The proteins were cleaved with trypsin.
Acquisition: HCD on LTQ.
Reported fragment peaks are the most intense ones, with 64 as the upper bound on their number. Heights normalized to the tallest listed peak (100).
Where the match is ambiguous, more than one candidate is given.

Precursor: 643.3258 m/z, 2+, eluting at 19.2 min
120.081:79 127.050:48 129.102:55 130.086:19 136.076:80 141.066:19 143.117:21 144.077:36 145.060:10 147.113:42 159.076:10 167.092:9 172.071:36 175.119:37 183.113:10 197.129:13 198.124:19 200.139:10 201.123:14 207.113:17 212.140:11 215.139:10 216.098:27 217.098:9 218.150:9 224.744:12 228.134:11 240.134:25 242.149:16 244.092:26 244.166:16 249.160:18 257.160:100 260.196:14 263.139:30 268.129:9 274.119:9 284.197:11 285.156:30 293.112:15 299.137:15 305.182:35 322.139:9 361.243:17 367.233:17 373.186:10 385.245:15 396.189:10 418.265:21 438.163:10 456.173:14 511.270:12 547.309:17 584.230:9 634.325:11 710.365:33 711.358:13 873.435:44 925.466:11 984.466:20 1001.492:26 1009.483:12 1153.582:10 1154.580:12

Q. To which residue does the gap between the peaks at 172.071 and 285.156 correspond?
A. The distance between the peaks is 113.085, which fits the residue mass of leucine or isoleucine (L/I), 113.084.

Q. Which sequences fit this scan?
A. (cam)-NLQYYEISAK [85%]

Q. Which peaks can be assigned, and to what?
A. 257.160 [a2] | 136.076 [immonium Y] | 129.102 [y1-H2O] | 873.435 [y7] | 147.113 [y1] | 172.071 [b1] | 144.077 [a1] | 305.182 [y3] | 710.365 [y6] | 285.156 [b2] | 1001.492 [y8] | 418.265 [y4] | 984.466 [y8-NH3] | 130.086 [y1-NH3] | 141.066 [int(SA-H2O)] | 547.309 [y5] | 242.149 [int(LQ)] | 293.112 [int(YE)] | 456.173 [int(YYE)] | 201.123 [y2-NH3] | 634.325 [prec-H2O 2+] | 200.139 [y2-H2O] | 159.076 [int(SA)] | 396.189 [b3-NH3] | 438.163 [int(YYE-H2O)] | 218.150 [y2] | 268.129 [b2-NH3] | 584.230 [int(QYYE)]

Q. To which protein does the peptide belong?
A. GTP-binding nuclear protein Ran-1 (RAN1, P41916), residues 146 to 155; the same sequence is also encoded elsewhere (other genes: 5).